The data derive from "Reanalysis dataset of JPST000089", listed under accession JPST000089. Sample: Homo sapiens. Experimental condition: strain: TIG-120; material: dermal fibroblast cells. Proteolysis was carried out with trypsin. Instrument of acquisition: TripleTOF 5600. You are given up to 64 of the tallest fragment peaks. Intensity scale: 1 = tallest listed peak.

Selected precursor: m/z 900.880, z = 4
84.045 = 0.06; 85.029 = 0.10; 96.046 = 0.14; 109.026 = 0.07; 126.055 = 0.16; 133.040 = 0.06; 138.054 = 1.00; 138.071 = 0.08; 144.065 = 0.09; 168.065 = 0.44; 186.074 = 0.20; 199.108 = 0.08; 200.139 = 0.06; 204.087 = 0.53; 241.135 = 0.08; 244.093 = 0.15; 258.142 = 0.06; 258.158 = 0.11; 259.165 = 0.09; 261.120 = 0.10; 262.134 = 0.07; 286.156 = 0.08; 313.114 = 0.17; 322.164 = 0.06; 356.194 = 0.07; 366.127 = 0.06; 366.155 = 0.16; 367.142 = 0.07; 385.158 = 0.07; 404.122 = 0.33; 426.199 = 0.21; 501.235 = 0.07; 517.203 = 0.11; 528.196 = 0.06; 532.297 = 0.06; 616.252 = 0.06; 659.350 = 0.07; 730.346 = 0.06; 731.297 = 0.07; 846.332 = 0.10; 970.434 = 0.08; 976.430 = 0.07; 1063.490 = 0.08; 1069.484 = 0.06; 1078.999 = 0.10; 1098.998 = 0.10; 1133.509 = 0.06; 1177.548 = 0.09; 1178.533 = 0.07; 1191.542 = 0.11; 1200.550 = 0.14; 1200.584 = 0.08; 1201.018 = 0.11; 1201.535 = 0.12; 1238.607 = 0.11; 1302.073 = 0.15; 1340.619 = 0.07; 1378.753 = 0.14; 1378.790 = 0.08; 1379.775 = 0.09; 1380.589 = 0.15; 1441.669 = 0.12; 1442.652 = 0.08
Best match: DQC[Carbamidomethyl]IVDDITYNVNDTFHK with an N-glycan of about 1404 Da, composition not settled - highly likely, 90%
Identified fragments: {"84.045": "imm(Q-NH3)", "138.054": "ox HexNAc fragment", "144.065": "ox HexNAc fragment", "168.065": "ox HexNAc-2H2O", "186.074": "ox HexNAc-H2O", "204.087": "ox HexNAc", "244.093": "b2", "404.122": "b3", "517.203": "b4", "528.196": "ox Hex2HexNAc", "532.297": "y4", "731.297": "b6", "846.332": "b7", "976.430": "Y4^3", "1098.998": "Y0^2", "1200.550": "Y1^2", "1302.073": "Y2^2"}